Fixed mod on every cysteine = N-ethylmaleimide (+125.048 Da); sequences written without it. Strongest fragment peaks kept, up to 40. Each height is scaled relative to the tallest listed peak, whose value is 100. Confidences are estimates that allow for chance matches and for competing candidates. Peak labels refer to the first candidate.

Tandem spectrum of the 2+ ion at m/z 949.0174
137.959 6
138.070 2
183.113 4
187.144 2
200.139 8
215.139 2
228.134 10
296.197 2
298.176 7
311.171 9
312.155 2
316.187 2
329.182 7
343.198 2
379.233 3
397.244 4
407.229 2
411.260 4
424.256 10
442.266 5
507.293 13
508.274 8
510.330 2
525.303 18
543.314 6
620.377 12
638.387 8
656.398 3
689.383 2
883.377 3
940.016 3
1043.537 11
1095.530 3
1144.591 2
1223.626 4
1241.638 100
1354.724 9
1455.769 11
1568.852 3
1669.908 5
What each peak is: 187.144 (TI-CO internal); 200.139 (a2); 215.139 (TI internal); 228.134 (b2); 298.176 (TIT-H2O internal); 311.171 (b3-H2O); 312.155 (b3-NH3); 316.187 (TIT internal); 329.182 (b3); 424.256 (b4-H2O); 442.266 (b4); 525.303 (b5-H2O); 543.314 (b5); 638.387 (b6-H2O); 656.398 (b6); 689.383 (y6); 940.016 (prec-H2O++); 1043.537 (y9); 1144.591 (y10); 1223.626 (y11-H2O); 1241.638 (y11); 1354.724 (y12); 1455.769 (y13); 1568.852 (y14); 1669.908 (y15)
Possible identities:
  QVTITIPTPQENTDIVK - very strong, 99%
Modifications: none
Theoretical neutral mass: 1896.0204 Da
Error: -0.1 ppm
Explained intensity: 77%
Bonds covered: 8 of 16
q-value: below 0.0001
Protein match: Drosophila dodeca-satellite protein 1 (Dp1, Q9U982)
Protein positions: 554-570
Protein's organism: Drosophila melanogaster
Observed mass: 1896.020 Da

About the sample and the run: This one is from Drosophila melanogaster. Recorded for this sample: strain: S2R+; material: cells; genotype: control knockdown (lacZ dsRNA). The digest was prepared with trypsin. Peptides were fragmented with HCD and the spectra were recorded on Q Exactive Plus.